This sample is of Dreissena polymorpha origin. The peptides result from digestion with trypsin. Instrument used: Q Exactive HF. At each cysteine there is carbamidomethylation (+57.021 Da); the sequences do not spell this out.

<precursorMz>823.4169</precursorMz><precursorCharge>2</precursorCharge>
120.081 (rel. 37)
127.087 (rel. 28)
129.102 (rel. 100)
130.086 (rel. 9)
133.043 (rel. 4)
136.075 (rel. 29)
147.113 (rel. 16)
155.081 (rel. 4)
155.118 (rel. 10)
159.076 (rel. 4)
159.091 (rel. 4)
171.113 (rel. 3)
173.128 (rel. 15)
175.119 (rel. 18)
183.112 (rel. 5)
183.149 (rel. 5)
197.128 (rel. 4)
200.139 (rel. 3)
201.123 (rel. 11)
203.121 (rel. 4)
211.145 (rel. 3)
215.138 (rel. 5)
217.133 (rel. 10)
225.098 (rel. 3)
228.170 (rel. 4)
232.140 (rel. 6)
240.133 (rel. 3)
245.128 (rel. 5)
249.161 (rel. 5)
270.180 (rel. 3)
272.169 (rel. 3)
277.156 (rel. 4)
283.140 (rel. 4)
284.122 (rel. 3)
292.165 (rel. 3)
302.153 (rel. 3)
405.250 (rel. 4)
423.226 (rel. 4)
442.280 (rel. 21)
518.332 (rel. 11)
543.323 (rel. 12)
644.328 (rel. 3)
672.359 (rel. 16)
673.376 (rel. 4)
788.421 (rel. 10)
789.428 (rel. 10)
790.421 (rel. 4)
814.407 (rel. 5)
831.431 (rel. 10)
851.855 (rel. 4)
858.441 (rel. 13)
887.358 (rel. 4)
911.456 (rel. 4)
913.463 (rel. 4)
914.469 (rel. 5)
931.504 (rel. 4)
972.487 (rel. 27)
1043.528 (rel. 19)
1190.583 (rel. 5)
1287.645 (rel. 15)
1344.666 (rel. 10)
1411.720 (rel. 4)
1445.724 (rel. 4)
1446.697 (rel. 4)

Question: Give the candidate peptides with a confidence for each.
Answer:
1. VTTGPFANWETPIGR, probability 99%

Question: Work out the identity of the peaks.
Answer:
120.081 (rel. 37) immonium F
127.087 (rel. 28) n/a
129.102 (rel. 100) n/a
130.086 (rel. 9) n/a
133.043 (rel. 4) n/a
136.075 (rel. 29) n/a
147.113 (rel. 16) n/a
155.081 (rel. 4) n/a
155.118 (rel. 10) n/a
159.076 (rel. 4) n/a
159.091 (rel. 4) immonium W
171.113 (rel. 3) n/a
173.128 (rel. 15) a2
175.119 (rel. 18) y1
183.112 (rel. 5) b2-H2O
183.149 (rel. 5) n/a
197.128 (rel. 4) n/a
200.139 (rel. 3) n/a
201.123 (rel. 11) b2
203.121 (rel. 4) n/a
211.145 (rel. 3) n/a
215.138 (rel. 5) n/a
217.133 (rel. 10) n/a
225.098 (rel. 3) n/a
228.170 (rel. 4) n/a
232.140 (rel. 6) y2
240.133 (rel. 3) n/a
245.128 (rel. 5) n/a
249.161 (rel. 5) n/a
270.180 (rel. 3) n/a
272.169 (rel. 3) n/a
277.156 (rel. 4) n/a
283.140 (rel. 4) n/a
284.122 (rel. 3) n/a
292.165 (rel. 3) n/a
302.153 (rel. 3) n/a
405.250 (rel. 4) n/a
423.226 (rel. 4) n/a
442.280 (rel. 21) y4
518.332 (rel. 11) n/a
543.323 (rel. 12) y5
644.328 (rel. 3) y11(2+)
672.359 (rel. 16) y6
673.376 (rel. 4) n/a
788.421 (rel. 10) n/a
789.428 (rel. 10) n/a
790.421 (rel. 4) n/a
814.407 (rel. 5) precursor-H2O(2+)
831.431 (rel. 10) n/a
851.855 (rel. 4) n/a
858.441 (rel. 13) y7
887.358 (rel. 4) n/a
911.456 (rel. 4) n/a
913.463 (rel. 4) n/a
914.469 (rel. 5) n/a
931.504 (rel. 4) n/a
972.487 (rel. 27) y8
1043.528 (rel. 19) y9
1190.583 (rel. 5) y10
1287.645 (rel. 15) y11
1344.666 (rel. 10) y12
1411.720 (rel. 4) n/a
1445.724 (rel. 4) y13
1446.697 (rel. 4) n/a

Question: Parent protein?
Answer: Tyrosinase copper-binding domain-containing protein (DPMN_065125, A0A9D4CDH9), residues 236 to 250.